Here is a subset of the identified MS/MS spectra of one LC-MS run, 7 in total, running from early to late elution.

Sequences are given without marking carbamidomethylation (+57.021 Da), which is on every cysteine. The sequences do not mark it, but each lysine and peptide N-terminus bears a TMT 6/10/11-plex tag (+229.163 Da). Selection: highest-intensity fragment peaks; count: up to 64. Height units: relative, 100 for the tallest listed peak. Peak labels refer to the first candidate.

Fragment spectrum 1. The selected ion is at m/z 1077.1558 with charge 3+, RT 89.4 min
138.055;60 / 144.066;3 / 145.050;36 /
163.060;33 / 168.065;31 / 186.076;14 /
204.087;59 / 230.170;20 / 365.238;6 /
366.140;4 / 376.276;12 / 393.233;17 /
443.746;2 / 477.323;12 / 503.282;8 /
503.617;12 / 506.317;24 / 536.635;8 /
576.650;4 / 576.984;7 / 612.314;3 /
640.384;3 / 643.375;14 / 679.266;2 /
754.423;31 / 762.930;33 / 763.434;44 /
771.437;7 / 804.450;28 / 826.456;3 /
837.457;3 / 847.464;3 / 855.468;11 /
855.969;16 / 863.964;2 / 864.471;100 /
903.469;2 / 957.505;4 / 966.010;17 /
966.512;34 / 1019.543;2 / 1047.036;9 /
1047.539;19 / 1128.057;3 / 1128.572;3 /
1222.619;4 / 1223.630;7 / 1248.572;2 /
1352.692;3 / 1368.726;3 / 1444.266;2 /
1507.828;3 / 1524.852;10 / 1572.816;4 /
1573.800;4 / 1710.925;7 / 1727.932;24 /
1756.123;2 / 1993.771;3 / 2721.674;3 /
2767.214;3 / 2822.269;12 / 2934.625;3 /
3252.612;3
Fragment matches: 376.276 [y_1 +K] | 477.323 [y_2 +T] | 640.384 [y_3 +Y] | 754.423 [y_4 +N] | 1019.543 [y_6 +HQ] | 393.233 [b_1 +Y] | 506.317 [b_2 +I] | 643.375 [b_3 +H] | 771.437 [b_4 +Q] | 864.471 [y_5-H2O] | 365.238 [a_1] | 138.055 [HexNAc fragment] | 144.066 [HexNAc fragment] | 168.065 [HexNAc-2H2O] | 186.076 [HexNAc-H2O] | 204.087 [HexNAc] | 366.140 [HexHexNAc] | 576.650 [Y1³⁺] | 762.930 [Y0²⁺] | 966.010 [Y2²⁺] | 1047.036 [Y3²⁺] | 1128.057 [Y4²⁺] | 1524.852 [Y0] | 1727.932 [Y1] | 230.170 [cleaved tag] | 576.984 [Y1³⁺+i] | 763.434 [Y0²⁺+i] | 966.512 [Y2²⁺+i] | 1047.539 [Y3²⁺+i]
Putative peptide: YIHQN[Glycan:HexNAc2Hex8]YTK isolated at M+2
Estimated probability: 0.90
Modified residues: an N-glycan of composition HexNAc2Hex8 on N5; Monoisotopic mass: 3226.4315 Da; Bonds covered: 7 of 7

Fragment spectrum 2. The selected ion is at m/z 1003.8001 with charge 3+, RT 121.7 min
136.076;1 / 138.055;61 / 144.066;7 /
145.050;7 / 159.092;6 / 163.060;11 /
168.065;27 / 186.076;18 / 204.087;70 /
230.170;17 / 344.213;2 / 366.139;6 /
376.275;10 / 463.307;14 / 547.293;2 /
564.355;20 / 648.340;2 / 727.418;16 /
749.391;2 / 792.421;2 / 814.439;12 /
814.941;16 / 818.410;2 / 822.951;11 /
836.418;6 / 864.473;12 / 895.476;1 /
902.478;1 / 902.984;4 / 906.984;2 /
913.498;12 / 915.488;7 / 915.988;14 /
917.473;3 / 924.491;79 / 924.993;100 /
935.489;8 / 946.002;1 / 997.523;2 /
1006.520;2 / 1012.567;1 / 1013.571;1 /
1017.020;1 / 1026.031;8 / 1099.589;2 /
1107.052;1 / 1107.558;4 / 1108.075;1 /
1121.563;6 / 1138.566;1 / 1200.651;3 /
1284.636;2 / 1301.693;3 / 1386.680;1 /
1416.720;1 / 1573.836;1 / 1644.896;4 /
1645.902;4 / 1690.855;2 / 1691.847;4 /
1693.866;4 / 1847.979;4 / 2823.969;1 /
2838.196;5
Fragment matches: 376.275 [y_1 +K] | 463.307 [y_2 +S] | 564.355 [y_3 +T] | 727.418 [y_4 +Y] | 913.498 [y_5 +W] | 1012.567 [y_6 +V] | 1099.589 [y_7 +S] | 1200.651 [y_8 +T] | 1301.693 [y_9 +T] | 344.213 [b_1 +N] | 138.055 [HexNAc fragment] | 144.066 [HexNAc fragment] | 168.065 [HexNAc-2H2O] | 186.076 [HexNAc-H2O] | 204.087 [HexNAc] | 366.139 [HexHexNAc] | 822.951 [Y0²⁺] | 924.491 [Y1²⁺] | 997.523 [Y1+Fuc²⁺] | 1026.031 [Y2²⁺] | 1107.052 [Y3²⁺] | 1644.896 [Y0] | 1847.979 [Y1] | 136.076 [Y immonium] | 159.092 [W immonium] | 230.170 [cleaved tag] | 924.993 [Y1²⁺+i] | 1013.571 [y_6+i] | 1107.558 [Y3²⁺+i] | 1645.902 [Y0+i]
Putative peptide: N[Glycan:HexNAc2Hex5Fuc1]TTSVWYTSK isolated at M+2
Estimated probability: 0.90
Modified residues: an N-glycan of composition HexNAc2Hex5Fuc1 on N1; Monoisotopic mass: 3006.3732 Da; Bonds covered: 9 of 9

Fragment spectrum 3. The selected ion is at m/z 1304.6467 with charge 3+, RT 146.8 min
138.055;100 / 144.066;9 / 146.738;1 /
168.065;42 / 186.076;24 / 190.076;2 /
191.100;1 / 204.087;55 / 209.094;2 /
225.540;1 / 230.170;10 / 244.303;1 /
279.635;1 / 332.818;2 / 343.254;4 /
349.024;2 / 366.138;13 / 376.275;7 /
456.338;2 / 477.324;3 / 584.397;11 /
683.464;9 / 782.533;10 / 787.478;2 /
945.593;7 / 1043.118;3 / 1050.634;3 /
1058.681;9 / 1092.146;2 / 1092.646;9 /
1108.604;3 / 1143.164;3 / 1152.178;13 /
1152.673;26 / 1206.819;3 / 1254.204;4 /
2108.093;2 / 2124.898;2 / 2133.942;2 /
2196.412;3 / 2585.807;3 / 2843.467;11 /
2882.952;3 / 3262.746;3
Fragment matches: 376.275 [y_1 +K] | 477.324 [y_2 +T] | 343.254 [b_1 +L] | 456.338 [b_2 +L] | 584.397 [b_3 +Q] | 683.464 [b_4 +V] | 782.533 [b_5 +V] | 945.593 [b_6 +Y] | 1058.681 [b_7 +L] | 138.055 [HexNAc fragment] | 144.066 [HexNAc fragment] | 168.065 [HexNAc-2H2O] | 186.076 [HexNAc-H2O] | 204.087 [HexNAc] | 366.138 [HexHexNAc] | 1050.634 [Y0²⁺] | 1152.178 [Y1²⁺] | 230.170 [cleaved tag] | 1152.673 [Y1²⁺+i]
Putative peptide: LLQVVYLHSNNITK with an N-glycan of about 1810 Da, composition not settled, taking the precursor as the M+2 isotope peak
Estimated probability: 0.90

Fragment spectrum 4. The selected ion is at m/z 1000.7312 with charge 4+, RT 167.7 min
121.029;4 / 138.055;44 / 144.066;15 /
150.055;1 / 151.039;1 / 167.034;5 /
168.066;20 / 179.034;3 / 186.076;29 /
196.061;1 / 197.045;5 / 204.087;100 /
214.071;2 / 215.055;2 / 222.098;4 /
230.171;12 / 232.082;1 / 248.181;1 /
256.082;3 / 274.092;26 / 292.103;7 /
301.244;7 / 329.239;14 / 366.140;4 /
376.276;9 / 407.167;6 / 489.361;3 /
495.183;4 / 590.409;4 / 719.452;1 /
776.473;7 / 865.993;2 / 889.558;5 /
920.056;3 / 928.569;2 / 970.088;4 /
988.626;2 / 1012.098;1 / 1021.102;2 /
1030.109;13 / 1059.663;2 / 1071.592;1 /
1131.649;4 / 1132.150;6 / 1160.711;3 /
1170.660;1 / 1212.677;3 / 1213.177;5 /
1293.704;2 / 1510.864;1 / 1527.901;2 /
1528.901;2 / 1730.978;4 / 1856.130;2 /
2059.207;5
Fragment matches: 376.276 [y_1 +K] | 489.361 [y_2 +L] | 590.409 [y_3 +T] | 719.452 [y_4 +E] | 776.473 [y_5 +G] | 889.558 [y_6 +L] | 988.626 [y_7 +V] | 1059.663 [y_8 +A] | 1160.711 [y_9 +T] | 1527.901 [y_13] | 329.239 [b_1 +V] | 1510.864 [y_13-NH3] | 301.244 [a_1] | 138.055 [HexNAc fragment] | 144.066 [HexNAc fragment] | 168.066 [HexNAc-2H2O] | 186.076 [HexNAc-H2O] | 204.087 [HexNAc] | 366.140 [HexHexNAc] | 928.569 [Y0²⁺] | 1030.109 [Y1²⁺] | 1131.649 [Y2²⁺] | 1212.677 [Y3²⁺] | 1293.704 [Y4²⁺] | 1856.130 [Y0] | 2059.207 [Y1] | 230.171 [cleaved tag] | 1132.150 [Y2²⁺+i] | 1213.177 [Y3²⁺+i] | 1528.901 [y_13+i]
Putative peptide: VPGNVTAVLGETLK, glycosylated (about 2143 Da of glycan, composition uncertain), taking the precursor as the M+1 isotope peak
Estimated probability: 0.90

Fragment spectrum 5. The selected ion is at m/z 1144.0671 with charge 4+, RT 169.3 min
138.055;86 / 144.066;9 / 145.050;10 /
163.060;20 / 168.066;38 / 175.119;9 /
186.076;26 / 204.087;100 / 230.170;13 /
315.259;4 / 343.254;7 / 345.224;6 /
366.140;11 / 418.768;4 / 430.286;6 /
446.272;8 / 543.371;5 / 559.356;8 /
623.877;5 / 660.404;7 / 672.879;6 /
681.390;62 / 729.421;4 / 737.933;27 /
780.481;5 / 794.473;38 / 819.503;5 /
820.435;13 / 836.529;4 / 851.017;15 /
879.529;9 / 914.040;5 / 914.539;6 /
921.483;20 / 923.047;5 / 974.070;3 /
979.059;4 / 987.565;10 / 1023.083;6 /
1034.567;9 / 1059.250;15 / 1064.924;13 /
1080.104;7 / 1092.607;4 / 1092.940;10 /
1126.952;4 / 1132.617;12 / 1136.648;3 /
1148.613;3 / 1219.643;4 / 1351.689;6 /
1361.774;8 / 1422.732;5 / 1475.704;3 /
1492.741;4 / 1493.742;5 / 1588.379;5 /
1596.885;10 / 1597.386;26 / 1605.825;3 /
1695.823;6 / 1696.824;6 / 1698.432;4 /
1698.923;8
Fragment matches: 175.119 [y_1 +R] | 345.224 [y_3 +GL] | 446.272 [y_4 +T] | 559.356 [y_5 +L] | 660.404 [y_6 +T] | 820.435 [y_7 +C] | 921.483 [y_8 +T] | 1034.567 [y_9 +L] | 1148.613 [y_10 +N] | 1219.643 [y_11 +A] | 1492.741 [y_14 +GSE] | 1605.825 [y_15 +L] | 343.254 [b_1 +L] | 430.286 [b_2 +S] | 543.371 [b_3 +L] | 836.529 [b_5 +HR] | 418.768 [b_5²⁺] | 623.877 [b_9²⁺] | 1361.774 [b_10 +D] | 681.390 [b_10²⁺] | 737.933 [b_11²⁺ +L] | 794.473 [b_12²⁺ +L] | 851.017 [b_13²⁺ +L] | 879.529 [b_14²⁺ +G] | 923.047 [b_15²⁺ +S] | 987.565 [b_16²⁺ +E] | 1023.083 [b_17²⁺ +A] | 1080.104 [b_18²⁺ +N] | 1136.648 [b_19²⁺ +L] | 1475.704 [y_14-NH3] | 819.503 [b_5-NH3] | 672.879 [b_10-NH3²⁺] | 729.421 [b_11-NH3²⁺] | 914.040 [b_15-H2O²⁺] | 979.059 [b_16-NH3²⁺] | 315.259 [a_1] | 138.055 [HexNAc fragment] | 144.066 [HexNAc fragment] | 168.066 [HexNAc-2H2O] | 186.076 [HexNAc-H2O] | 204.087 [HexNAc] | 366.140 [HexHexNAc] | 1064.924 [Y0³⁺] | 1132.617 [Y1³⁺] | 1596.885 [Y0²⁺] | 1698.432 [Y1²⁺] | 230.170 [cleaved tag] | 914.539 [b_15-H2O²⁺+i] | 1493.742 [y_14+i] | 1597.386 [Y0²⁺+i] | 1698.923 [Y1²⁺+i]
Putative peptide: LSLHRPALEDLLLGSEAN[Glycan:HexNAc2Hex6]LTCTLTGLR isolated at M+2
Estimated probability: 0.90
Modified residues: an N-glycan of composition HexNAc2Hex6 on N18; Monoisotopic mass: 4570.2296 Da; Bonds covered: 21 of 26

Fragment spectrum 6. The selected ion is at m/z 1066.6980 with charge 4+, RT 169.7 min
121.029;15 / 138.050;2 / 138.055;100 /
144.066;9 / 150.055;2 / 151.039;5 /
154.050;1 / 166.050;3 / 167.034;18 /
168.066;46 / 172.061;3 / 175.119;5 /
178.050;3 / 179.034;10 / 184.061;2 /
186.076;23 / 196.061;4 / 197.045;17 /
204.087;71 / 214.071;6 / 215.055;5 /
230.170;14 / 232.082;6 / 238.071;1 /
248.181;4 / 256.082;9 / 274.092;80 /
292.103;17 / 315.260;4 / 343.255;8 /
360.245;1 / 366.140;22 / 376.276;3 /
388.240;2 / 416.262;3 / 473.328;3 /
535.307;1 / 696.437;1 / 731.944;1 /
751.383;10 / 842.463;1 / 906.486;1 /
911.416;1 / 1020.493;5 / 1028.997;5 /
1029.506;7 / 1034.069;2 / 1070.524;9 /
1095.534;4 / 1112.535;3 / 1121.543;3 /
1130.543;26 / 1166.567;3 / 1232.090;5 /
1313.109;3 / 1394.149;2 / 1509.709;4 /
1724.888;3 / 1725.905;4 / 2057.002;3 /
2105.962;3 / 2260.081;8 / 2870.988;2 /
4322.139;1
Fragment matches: 175.119 [y_1 +R] | 416.262 [y_3 +QI] | 388.240 [b_2 +GT] | 535.307 [b_3 +F] | 751.383 [b_5 +TD] | 911.416 [b_6 +C] | 1095.534 [b_8 +AL] | 1166.567 [b_9 +A] | 360.245 [a_2] | 138.055 [HexNAc fragment] | 144.066 [HexNAc fragment] | 168.066 [HexNAc-2H2O] | 186.076 [HexNAc-H2O] | 204.087 [HexNAc] | 274.092 [NeuAc-H2O] | 292.103 [NeuAc] | 366.140 [HexHexNAc] | 1028.997 [Y0²⁺] | 1130.543 [Y1²⁺] | 1232.090 [Y2²⁺] | 1313.109 [Y3²⁺] | 2057.002 [Y0] | 2260.081 [Y1] | 230.170 [cleaved tag] | 1029.506 [Y0²⁺+i]
Putative peptide: GTFTDCALAN[Glycan:HexNAc4Hex5NeuAc2]MTEQIR isolated at M+2
Estimated probability: 0.90
Modified residues: an N-glycan of composition HexNAc4Hex5NeuAc2 on N10; Monoisotopic mass: 4260.7645 Da; Bonds covered: 8 of 15

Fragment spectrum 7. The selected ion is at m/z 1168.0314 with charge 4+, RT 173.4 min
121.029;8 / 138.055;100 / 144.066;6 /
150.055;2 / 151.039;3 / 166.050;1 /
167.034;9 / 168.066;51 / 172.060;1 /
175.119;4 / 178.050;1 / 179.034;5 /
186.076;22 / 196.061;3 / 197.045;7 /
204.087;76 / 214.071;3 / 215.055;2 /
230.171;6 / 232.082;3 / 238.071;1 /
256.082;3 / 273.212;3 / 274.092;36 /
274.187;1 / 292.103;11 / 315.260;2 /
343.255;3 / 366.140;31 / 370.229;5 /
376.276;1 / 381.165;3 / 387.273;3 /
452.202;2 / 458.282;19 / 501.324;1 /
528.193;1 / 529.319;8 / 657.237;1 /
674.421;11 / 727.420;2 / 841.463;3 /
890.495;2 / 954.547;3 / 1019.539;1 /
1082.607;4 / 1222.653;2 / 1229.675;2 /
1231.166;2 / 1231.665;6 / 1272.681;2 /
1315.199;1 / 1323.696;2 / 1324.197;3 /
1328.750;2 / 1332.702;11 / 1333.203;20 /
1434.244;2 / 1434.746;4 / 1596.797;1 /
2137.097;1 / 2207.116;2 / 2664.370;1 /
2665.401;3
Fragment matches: 175.119 [y_1 +R] | 274.187 [y_2 +V] | 387.273 [y_3 +L] | 674.421 [y_6 +STV] | 890.495 [y_8 +TD] | 1019.539 [y_9 +E] | 343.255 [b_1 +L] | 458.282 [b_2 +D] | 529.319 [b_3 +A] | 727.420 [b_5 +PT] | 841.463 [b_6 +N] | 954.547 [b_7 +L] | 1082.607 [b_8 +Q] | 1229.675 [b_9 +F] | 1328.750 [b_10 +V] | 315.260 [a_1] | 501.324 [a_3] | 138.055 [HexNAc fragment] | 144.066 [HexNAc fragment] | 168.066 [HexNAc-2H2O] | 186.076 [HexNAc-H2O] | 204.087 [HexNAc] | 274.092 [NeuAc-H2O] | 292.103 [NeuAc] | 366.140 [HexHexNAc] | 528.193 [Hex2HexNAc] | 657.237 [HexHexNAcNeuAc] | 1231.166 [Y0²⁺] | 1332.702 [Y1²⁺] | 1434.244 [Y2²⁺] | 230.171 [cleaved tag] | 1231.665 [Y0²⁺+i] | 1333.203 [Y1²⁺+i] | 1434.746 [Y2²⁺+i]
Putative peptide: LDAPTNLQFVNETDSTVLVR plus an N-glycan near 2206 Da; its composition is open, taking the precursor as the M+2 isotope peak
Estimated probability: 0.90

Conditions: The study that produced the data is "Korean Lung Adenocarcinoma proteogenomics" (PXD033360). Sample: Homo sapiens. The sample was digested using trypsin. Which instrument and fragmentation? Q Exactive and HCD.